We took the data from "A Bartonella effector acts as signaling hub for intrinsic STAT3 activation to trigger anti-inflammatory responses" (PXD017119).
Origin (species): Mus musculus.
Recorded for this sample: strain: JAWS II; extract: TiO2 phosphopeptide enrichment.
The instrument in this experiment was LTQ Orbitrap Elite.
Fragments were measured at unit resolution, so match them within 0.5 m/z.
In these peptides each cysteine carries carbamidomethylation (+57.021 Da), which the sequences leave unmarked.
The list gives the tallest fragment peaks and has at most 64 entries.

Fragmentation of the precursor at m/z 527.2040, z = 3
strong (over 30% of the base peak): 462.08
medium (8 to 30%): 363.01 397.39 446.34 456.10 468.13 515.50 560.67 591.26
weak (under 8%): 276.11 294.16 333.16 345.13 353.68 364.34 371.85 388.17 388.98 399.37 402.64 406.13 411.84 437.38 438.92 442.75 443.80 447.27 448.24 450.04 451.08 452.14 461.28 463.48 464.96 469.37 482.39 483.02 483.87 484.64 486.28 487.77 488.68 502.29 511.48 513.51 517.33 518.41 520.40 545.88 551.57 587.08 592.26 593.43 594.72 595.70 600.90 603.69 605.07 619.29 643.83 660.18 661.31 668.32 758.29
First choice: RHS(+79.97)HSHS(+79.97)PMSTR 50%; else RHSHS(+79.97)HS(+79.97)PMSTR 40%
The fragments leave the site open.
Protein match: Transformer-2 protein homolog beta (Tra2b, P62996)
Position in protein: 93-104
Organism: Mus musculus
Measured neutral mass: 1578.590 Da
Fragment annotation, assuming the first:
446.34 → b7-H3PO4^2
448.24 → y7^2
461.28 → b3
560.67 → y9^2 or b9-H3PO4^2
591.26 → y5
592.26 → y5 isotope